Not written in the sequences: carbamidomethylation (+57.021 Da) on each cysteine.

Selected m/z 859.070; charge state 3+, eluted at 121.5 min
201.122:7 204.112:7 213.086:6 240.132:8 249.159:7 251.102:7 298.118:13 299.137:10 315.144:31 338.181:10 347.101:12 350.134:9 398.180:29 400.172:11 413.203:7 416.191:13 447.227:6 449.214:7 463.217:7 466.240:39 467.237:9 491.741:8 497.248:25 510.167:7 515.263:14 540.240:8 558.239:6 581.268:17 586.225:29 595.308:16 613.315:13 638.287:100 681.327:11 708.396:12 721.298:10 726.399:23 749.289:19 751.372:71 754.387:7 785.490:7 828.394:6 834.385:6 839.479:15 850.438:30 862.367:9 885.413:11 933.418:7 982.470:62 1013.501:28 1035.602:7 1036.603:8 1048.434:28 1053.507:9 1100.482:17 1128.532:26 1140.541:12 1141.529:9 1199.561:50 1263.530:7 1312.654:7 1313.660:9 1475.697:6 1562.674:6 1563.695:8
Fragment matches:
ion	m/z
y_2	338.181
y_3	466.240
y_4	581.268
y_5	638.287
y_6	751.372
y_7	850.438
y_8	1013.501
y_9	1128.532
y_10	1199.561
y_11	1312.654
y_12	1475.697
b_2	315.144
b_3	416.191
b_4	515.263
b_7	754.387
b_10	1100.482
b_11	1263.530
b_14	1562.674
y_3-17	449.214
b_2-17	298.118
b_3-18	398.180
b_4-18	497.248
internal TV	201.122
internal PAA	240.132
internal CGE	347.101
internal GEY	350.134
internal GEYI	463.217
internal CGEY	510.167
internal PAACGE	586.225
y_11 iso1	1313.660
Candidate peptides:
#1 WQTVPAACGEYIADYVLGDQYR (prob. 0.99)
PTMs: only the fixed ones
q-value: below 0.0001
Neutral mass: 2574.188 Da
Residues the ladder does not order: W1-Q2, P5-A7, C8-E10, Y21-R22
Likely co-fragmented peptide: IPDVTSLIPVPSNTSAPGFSFGNTR (3+, m/z 858.78): y_4 447.227, b_6 613.315, y_6 681.327, b_7 726.399, y_7 828.394, b_8 839.479, y_8 885.413, y_9 982.470, b_10 1035.602, y_10 1053.507, y_11 1140.541

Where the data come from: organism=Glycine max. Experimental condition: material: leaf; setting: growth chamber, vermiculite; time: 28 days after planting. Protein digestion was performed with trypsin. Data were collected on Q Exactive HF.